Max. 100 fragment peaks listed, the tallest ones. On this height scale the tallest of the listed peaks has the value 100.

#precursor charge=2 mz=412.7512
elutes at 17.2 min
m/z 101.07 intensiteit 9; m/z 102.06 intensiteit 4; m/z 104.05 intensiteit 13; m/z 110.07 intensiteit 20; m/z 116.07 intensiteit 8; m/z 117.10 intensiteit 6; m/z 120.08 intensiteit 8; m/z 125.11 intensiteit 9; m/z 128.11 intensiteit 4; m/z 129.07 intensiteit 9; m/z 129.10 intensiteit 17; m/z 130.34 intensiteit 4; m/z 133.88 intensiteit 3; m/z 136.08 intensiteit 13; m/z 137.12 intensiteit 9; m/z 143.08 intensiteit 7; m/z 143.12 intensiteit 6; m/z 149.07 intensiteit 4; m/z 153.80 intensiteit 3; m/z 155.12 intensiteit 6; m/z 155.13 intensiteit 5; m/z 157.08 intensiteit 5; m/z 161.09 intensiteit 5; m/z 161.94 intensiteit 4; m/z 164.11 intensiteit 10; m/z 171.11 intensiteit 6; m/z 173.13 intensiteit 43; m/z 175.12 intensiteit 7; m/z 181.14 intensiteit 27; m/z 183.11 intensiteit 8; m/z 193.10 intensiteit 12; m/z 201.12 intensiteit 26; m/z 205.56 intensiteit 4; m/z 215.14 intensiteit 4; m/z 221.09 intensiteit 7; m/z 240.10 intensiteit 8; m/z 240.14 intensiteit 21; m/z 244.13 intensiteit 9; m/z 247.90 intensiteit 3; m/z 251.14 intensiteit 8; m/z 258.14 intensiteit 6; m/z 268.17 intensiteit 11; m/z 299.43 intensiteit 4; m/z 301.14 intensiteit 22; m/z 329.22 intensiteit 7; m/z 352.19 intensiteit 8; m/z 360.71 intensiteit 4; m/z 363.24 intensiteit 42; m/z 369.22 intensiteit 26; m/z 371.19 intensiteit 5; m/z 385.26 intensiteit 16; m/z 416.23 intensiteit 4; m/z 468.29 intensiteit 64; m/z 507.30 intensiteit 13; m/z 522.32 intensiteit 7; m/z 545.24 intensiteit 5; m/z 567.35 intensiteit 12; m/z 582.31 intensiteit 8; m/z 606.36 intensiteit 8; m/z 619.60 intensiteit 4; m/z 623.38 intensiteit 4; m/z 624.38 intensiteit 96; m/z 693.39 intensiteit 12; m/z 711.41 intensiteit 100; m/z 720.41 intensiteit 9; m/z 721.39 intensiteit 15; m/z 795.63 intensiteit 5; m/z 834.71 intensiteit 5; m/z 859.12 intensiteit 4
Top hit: LSGVVTSR[Label:13C(6)] (99%)
PTMs: a heavy SILAC label on R8 | Chemical formula: C28[13C]6H63N11O12 | Precursor mass error: +2.4 ppm | Backbone bonds with an ion: 7 of 7 | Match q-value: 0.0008 | Protein match: Ladinin-1 (LAD1, O00515) | Location: 467-474 | Organism: Homo sapiens | Observed mass: 823.488 Da
Ions assigned:
711.41  y7
624.38  y6
468.29  y4
173.13  a2
181.14  y1
201.12  b2
369.22  y3
240.14  b3-H2O
693.39  y7-H2O
567.35  y5
268.17  y2
164.11  y1-NH3
244.13  int(SGV)
251.14  y2-NH3
606.36  y6-H2O
183.11  b2-H2O
352.19  y3-NH3
258.14  b3

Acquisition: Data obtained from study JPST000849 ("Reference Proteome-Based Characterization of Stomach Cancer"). Sample organism: Homo sapiens. Digestion of the proteins employed trypsin. The fragmentation method was HCD, and the measurements were made on Q Exactive.